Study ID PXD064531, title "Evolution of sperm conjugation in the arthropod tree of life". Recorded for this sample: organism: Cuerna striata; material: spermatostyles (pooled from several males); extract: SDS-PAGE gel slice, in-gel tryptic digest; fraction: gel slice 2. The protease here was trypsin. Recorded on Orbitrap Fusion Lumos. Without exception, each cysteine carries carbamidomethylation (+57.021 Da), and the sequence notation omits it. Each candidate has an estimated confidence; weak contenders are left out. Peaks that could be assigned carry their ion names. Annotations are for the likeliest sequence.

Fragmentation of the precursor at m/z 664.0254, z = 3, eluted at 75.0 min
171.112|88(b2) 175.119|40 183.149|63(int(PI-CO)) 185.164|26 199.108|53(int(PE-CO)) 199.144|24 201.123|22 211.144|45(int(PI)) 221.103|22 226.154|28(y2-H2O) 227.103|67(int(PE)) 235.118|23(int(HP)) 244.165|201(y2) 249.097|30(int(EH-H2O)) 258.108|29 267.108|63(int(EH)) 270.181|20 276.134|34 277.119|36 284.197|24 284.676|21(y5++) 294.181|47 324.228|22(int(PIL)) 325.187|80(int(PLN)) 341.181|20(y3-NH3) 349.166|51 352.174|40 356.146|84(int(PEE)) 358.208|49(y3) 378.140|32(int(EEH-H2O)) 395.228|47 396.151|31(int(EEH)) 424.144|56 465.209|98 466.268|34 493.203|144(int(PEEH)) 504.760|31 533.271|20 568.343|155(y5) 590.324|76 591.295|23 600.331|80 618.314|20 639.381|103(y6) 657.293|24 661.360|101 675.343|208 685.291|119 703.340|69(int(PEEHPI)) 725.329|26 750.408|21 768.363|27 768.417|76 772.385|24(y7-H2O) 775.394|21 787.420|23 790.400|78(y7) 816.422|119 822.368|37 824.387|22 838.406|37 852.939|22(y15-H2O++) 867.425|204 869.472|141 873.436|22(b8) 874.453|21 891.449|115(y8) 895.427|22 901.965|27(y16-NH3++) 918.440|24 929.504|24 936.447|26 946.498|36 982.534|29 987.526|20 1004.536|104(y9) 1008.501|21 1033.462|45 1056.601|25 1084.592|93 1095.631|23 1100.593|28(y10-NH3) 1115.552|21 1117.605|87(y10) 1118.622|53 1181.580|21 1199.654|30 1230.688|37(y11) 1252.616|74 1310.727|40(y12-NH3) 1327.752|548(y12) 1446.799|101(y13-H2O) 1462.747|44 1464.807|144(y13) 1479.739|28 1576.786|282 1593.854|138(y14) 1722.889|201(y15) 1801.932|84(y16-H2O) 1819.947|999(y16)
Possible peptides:
- VAPEEHPILLTEAPLNPK, carrying a sodium ion in place of a proton (+21.982 Da) at an undetermined site (prob. 0.90)
Protein match: Actin (g.14203, A0A1B6EXE0)